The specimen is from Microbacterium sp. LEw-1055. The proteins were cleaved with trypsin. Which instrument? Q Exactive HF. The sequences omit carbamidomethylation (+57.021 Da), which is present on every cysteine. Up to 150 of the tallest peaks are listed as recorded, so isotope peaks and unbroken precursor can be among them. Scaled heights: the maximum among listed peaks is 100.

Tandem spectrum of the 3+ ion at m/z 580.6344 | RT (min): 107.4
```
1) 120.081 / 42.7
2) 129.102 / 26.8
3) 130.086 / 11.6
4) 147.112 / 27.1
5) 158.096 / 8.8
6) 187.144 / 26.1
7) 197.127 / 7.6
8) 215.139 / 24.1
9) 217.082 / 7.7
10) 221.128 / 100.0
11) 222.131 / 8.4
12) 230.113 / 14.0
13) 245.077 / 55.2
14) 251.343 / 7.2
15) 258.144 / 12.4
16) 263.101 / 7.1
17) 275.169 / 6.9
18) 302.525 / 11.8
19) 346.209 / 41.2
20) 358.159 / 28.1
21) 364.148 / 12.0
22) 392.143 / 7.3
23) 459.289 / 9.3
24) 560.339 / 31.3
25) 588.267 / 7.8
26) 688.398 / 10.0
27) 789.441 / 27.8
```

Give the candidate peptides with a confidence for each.
TFDELMTLTQTIAQK (confident, 99%)

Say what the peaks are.
120.081 → Imm-F
129.102 → y1-H2O
130.086 → y1-NH3
147.112 → y1
187.144 → internal-TL-CO
197.127 → internal-TL-H2O
215.139 → internal-TL
217.082 → internal-DE-CO
221.128 → a2
222.131 → a2 iso1
230.113 → internal-TQ
245.077 → internal-DE
258.144 → y2-NH3
263.101 → internal-FD
275.169 → y2
346.209 → y3
358.159 → internal-DEL
364.148 → b3
392.143 → internal-FDE
459.289 → y4
560.339 → y5
588.267 → b5-H2O
688.398 → y6
789.441 → y7

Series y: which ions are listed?
y1, y2, y3, y4, y5, y6 and y7.

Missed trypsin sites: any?
None were missed.

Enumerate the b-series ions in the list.
b3.

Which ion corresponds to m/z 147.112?
The peak at m/z 147.112 is y1: the last residue (K), charge 1+.